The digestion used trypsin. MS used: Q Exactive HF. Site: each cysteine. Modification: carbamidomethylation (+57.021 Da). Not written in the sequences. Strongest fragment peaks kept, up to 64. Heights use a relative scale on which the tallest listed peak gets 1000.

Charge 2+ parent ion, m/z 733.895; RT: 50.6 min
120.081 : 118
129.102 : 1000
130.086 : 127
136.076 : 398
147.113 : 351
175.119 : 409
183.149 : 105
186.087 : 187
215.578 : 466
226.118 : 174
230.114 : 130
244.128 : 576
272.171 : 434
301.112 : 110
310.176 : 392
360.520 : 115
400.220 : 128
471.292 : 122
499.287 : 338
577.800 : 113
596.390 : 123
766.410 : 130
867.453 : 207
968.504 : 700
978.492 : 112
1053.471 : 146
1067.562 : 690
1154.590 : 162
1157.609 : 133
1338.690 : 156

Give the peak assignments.
y1 147.113; y2 310.176; y7 766.410; y8 867.453; y9 968.504; y10 1067.562; y13 1338.690; b2 244.128; b4 400.220; b5 499.287; b12 1157.609; y1-18 129.102; y1-17 130.086; b2-18 226.118; a5 471.292; immonium Y 136.076

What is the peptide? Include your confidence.
KDGVVTTASGLQYK
How sure: confident, 99%

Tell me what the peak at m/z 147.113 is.
For m/z 147.113, the assignment is y1: the last residue (K), charge 1+.

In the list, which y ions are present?
y1, y2, y7, y8, y9, y10 and y13.

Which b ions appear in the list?
b2, b4, b5 and b12.